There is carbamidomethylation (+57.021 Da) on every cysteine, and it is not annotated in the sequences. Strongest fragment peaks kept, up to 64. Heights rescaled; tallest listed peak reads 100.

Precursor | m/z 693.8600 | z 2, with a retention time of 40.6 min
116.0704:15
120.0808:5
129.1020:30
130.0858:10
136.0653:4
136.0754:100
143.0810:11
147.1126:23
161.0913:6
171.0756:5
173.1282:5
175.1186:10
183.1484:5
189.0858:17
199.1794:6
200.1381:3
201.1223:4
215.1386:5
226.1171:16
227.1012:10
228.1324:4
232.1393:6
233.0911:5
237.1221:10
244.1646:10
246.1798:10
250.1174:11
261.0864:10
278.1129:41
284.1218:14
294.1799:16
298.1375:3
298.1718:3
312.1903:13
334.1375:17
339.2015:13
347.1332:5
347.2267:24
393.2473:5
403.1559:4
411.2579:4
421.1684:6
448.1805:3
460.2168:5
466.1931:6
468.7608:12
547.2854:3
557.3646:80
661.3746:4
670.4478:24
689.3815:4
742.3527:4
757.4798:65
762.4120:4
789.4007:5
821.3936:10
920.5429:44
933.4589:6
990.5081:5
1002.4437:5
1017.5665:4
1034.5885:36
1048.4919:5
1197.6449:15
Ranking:
#1 STYNYSLPITVK selected as M+1 [probable]
Modifications: none
Formula: C64H100N14O20
Protein: General transcription factor 3C polypeptide 5 (GTF3C5, Q9Y5Q8)
Taxon: Homo sapiens
Assignments:
116.0704:15 (unknown)
120.0808:5 (unknown)
129.1020:30 (y1-H2O)
130.0858:10 (y1-NH3)
136.0653:4 (unknown)
136.0754:100 (imm. Y)
143.0810:11 (unknown)
147.1126:23 (y1)
161.0913:6 (a2)
171.0756:5 (b2-H2O)
173.1282:5 (int SL-CO)
175.1186:10 (unknown)
183.1484:5 (unknown)
189.0858:17 (b2)
199.1794:6 (unknown)
200.1381:3 (unknown)
201.1223:4 (int SL)
215.1386:5 (int IT)
226.1171:16 (unknown)
227.1012:10 (unknown)
228.1324:4 (unknown)
232.1393:6 (unknown)
233.0911:5 (unknown)
237.1221:10 (unknown)
244.1646:10 (unknown)
246.1798:10 (y2)
250.1174:11 (int YN-CO)
261.0864:10 (unknown)
278.1129:41 (int YN)
284.1218:14 (unknown)
294.1799:16 (int PIT-H2O)
298.1375:3 (unknown)
298.1718:3 (unknown)
312.1903:13 (int PIT)
334.1375:17 (b3-H2O)
339.2015:13 (unknown)
347.1332:5 (unknown)
347.2267:24 (y3)
393.2473:5 (unknown)
403.1559:4 (unknown)
411.2579:4 (int SLPI)
421.1684:6 (unknown)
448.1805:3 (b4-H2O)
460.2168:5 (unknown)
466.1931:6 (b4)
468.7608:12 (unknown)
547.2854:3 (unknown)
557.3646:80 (y5)
661.3746:4 (unknown)
670.4478:24 (y6)
689.3815:4 (unknown)
742.3527:4 (unknown)
757.4798:65 (y7)
762.4120:4 (unknown)
789.4007:5 (unknown)
821.3936:10 (unknown)
920.5429:44 (y8)
933.4589:6 (unknown)
990.5081:5 (unknown)
1002.4437:5 (unknown)
1017.5665:4 (y9-NH3)
1034.5885:36 (y9)
1048.4919:5 (unknown)
1197.6449:15 (y10)

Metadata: The material is from Homo sapiens. enzyme=trypsin. Fragmented by HCD.